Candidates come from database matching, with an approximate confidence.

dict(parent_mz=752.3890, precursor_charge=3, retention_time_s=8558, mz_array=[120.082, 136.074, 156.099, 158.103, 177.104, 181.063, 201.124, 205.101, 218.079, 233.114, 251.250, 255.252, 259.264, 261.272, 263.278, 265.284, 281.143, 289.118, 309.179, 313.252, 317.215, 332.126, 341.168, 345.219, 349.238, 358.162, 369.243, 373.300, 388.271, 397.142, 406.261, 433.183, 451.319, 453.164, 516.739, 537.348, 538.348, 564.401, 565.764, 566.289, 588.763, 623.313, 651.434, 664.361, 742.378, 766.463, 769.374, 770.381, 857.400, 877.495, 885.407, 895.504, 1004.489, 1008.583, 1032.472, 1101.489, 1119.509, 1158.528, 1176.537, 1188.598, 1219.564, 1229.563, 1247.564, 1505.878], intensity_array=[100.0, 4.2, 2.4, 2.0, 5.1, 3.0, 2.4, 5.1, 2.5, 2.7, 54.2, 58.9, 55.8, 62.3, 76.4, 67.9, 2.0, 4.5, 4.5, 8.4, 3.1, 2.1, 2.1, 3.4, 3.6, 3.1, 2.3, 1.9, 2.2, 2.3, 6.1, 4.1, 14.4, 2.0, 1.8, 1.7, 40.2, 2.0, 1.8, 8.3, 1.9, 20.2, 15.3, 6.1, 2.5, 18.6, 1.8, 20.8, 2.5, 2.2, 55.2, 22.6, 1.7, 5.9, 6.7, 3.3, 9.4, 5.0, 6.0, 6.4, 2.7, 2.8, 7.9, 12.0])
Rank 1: (tmtpro)-TC(cam)GFDFSGAIEDISK(tmtpro), near certain
Mods: a TMTpro tag on the N-terminus, carbamidomethylation on C2 and a TMTpro tag on K15
Formula: C87[13C]14H157N19[15N]4O32S
Error: +0.7 ppm
Intensity explained: 44%
Backbone bonds with an ion: 14 of 14
Observed mass: 2254.145 Da
Residues the ladder does not order: none
Fragment matches: 120.082 Imm-F, 201.124 int. IS, 317.215 y3-H2O²⁺, 358.162 int. IED, 406.261 b1, 451.319 y1, 538.348 y2, 566.289 b2, 623.313 b3, 651.434 y3, 766.463 y4, 770.381 b4, 877.495 y5-H2O, 885.407 b5, 895.504 y5, 1008.583 y6, 1032.472 b6, 1101.489 b7-H2O, 1119.509 b7, 1158.528 b8-H2O, 1176.537 b8, 1219.564 a9, 1229.563 b9-H2O, 1247.564 b9

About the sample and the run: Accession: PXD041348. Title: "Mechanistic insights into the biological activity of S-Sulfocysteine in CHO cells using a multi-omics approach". Species of origin: Cricetulus griseus. The sample: run type: fraction series; strain: CHO-K1 GS; material: cells; extract: tryptic peptides, high pH reversed-phase fraction; fraction: fraction 3. Proteins were subjected to digestion with trypsin. Recorded on timsTOF Pro.